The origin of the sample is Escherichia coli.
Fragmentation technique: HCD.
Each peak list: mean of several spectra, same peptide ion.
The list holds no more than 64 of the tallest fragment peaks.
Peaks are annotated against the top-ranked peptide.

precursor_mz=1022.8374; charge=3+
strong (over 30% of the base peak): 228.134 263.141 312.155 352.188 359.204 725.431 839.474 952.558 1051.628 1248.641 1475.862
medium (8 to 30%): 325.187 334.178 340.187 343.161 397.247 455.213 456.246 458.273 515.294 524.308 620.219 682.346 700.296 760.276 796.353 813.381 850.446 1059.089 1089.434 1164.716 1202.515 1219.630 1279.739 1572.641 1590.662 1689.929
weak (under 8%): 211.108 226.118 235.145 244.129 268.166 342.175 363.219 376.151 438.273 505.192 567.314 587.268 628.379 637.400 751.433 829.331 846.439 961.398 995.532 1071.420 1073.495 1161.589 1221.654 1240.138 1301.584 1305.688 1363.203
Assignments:
mz,ion
211.108,b2-18
228.134,int LN
268.166,int PLG
312.155,int PVD
325.187,int LNP
340.187,int PIE
342.175,y3-17
359.204,y3
363.219,y7^2
376.151,int PYD
438.273,int LNPL
455.213,int N(deam)PIE
458.273,y4
505.192,int PYDE
515.294,y5
524.308,int PVDIV
620.219,int PYDEN(deam)
628.379,y6
637.400,int PVDIVL
725.431,y7
796.353,b7-18
839.474,y8
952.558,y9
1051.628,y10
1164.716,y11
1279.739,y12
1475.862,y14
Top hit: IN(deam)PIEDMPYDEN(deam)GTPVDIVLNPLGVPSR
ID confidence: 0.90
Modified residues: deamidation on N2 and deamidation on N12
Elemental formula: C135H212N32O47S
Intensity explained: 57%
Protein: DNA-directed RNA polymerase subunit beta (rpoB, P0A8V2)
Organism: Escherichia coli
Order not fixed by the main ion series: I1-T14, P15-V16, P26-R28